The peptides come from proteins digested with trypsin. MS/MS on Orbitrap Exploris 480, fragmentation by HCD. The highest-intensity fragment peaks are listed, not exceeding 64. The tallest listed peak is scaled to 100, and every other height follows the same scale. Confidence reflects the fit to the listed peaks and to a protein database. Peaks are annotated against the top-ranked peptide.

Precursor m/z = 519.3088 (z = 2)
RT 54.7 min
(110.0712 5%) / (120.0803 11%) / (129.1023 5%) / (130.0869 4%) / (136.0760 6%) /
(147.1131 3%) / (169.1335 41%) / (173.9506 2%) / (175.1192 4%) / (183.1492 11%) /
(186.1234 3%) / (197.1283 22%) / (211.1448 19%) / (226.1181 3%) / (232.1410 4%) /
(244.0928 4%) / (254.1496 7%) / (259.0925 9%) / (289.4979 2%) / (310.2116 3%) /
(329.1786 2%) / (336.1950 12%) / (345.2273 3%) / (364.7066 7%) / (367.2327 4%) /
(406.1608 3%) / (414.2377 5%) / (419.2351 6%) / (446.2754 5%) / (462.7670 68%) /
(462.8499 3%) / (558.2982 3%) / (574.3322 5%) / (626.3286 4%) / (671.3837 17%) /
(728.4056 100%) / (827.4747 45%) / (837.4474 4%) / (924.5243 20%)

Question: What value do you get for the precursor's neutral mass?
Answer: 1036.603 Da; that is (m/z − 1.00728) times 2.

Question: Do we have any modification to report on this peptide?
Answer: Modifications to report: none.

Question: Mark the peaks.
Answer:
mz,ion
175.1192,y1
232.1410,y2
345.2273,y3
446.2754,y4
574.3322,y5
671.3837,y6
336.1950,y6(2+)
728.4056,y7
364.7066,y7(2+)
827.4747,y8
414.2377,y8(2+)
924.5243,y9
462.7670,y9(2+)
211.1448,b2
310.2116,b3
367.2327,b4
183.1492,a2
169.1335,internal PV-CO
197.1283,internal PV
226.1181,internal PQ
254.1496,internal PVG

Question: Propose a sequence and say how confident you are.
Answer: IPVGPQTLGR
Posterior probability: 99%

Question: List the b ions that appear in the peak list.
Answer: b2, b3 and b4.